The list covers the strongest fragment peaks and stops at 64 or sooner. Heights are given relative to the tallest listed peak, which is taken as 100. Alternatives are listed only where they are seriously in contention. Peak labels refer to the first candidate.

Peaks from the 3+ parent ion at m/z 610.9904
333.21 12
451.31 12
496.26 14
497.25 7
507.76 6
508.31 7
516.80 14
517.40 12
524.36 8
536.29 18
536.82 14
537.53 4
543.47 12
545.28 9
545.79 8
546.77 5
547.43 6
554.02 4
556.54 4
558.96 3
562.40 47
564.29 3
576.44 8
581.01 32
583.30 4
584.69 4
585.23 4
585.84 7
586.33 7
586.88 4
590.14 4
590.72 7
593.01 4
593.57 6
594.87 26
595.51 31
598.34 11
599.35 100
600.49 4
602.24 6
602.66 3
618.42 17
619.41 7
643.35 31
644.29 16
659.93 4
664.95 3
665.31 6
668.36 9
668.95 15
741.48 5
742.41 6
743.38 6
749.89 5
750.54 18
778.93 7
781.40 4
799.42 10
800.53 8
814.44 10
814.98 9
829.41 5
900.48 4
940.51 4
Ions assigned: y3 +GTR at 333.21, y4 +Y at 496.26, y5 +F at 643.35, y6 +V at 742.41, y7 +G at 799.42, y8 +T at 900.48, y10(2+) +TD at 558.96, b2 +(tmtpro)-IE at 547.43, b3 +A at 618.42, b7(2+) at 516.80, b8(2+) +G at 545.28, b9(2+) +V at 594.87, b10(2+) +F at 668.36, b11(2+) +Y at 749.89, y11-H2O(2+) at 598.34, b8-H2O(2+) at 536.29, b3 isotope at 619.41, y5 isotope at 644.29
Possible identities: {"(tmtpro)-IEAPTDTGVFYGTR": "90%"}
Calculated mass: 1829.9484 Da
Explained intensity: 31%
Bond coverage: 9 of 13
Source protein: Beta-hexosaminidase (KY5_4963, A0A291QE43)
Organism: Streptomyces formicae
Order taken from the database: I1-E2, T5-D6, G12-R14

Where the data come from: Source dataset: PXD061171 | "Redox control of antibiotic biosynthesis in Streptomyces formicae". The sample was sourced from Streptomyces formicae. Conditions of this sample: material: whole-cell biomass; medium: SFM agar; time: 5 days growth. Peptides were produced with trypsin as the protease. The instrument in this experiment was Orbitrap Eclipse; ions were fragmented by CID. Fragments were measured at unit resolution, so match them within 0.5 m/z.